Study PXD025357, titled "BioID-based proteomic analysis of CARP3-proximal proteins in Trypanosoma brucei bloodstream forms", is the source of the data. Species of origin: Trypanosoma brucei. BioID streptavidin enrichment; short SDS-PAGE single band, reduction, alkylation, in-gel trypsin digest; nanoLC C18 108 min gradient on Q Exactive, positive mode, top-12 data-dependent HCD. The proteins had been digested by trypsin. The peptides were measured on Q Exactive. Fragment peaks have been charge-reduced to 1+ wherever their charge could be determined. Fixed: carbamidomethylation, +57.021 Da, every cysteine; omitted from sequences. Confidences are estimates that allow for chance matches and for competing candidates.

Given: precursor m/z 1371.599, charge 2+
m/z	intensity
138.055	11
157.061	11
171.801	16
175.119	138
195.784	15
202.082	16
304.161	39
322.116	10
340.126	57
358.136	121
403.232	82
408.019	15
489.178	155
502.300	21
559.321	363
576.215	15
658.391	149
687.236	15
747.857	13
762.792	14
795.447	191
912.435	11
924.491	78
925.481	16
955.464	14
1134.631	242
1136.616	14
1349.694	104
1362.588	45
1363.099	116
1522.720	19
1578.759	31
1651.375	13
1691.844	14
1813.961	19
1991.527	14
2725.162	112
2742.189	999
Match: [Formyl]-QSNMSEESGGEGGDTNPLEHVGVVER
Reliability: very likely, 90%
Mods: formylation on the N-terminus | Calculated monoisotopic mass: 2741.1835 Da | Matched intensity: 86% | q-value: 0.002 | Taxon: Trypanosoma brucei | Observed mass: 2741.183 Da | Stretches of unproven order: S2-N3, E6-N16, P17-L18
Annotation: 2742.189 (p) | 559.321 (y5) | 1134.631 (y10) | 795.447 (y7) | 489.178 (b4) | 658.391 (y6) | 175.119 (y1) | 358.136 (b3) | 1363.099 (p-NH3^2+) | 403.232 (y3) | 924.491 (y8) | 340.126 (b3-H2O) | 1362.588 (p-H2O^2+) | 304.161 (y2) | 502.300 (y4) | 202.082 (internal SN) | 687.236 (b6-H2O) | 576.215 (b5) | 157.061 (b1)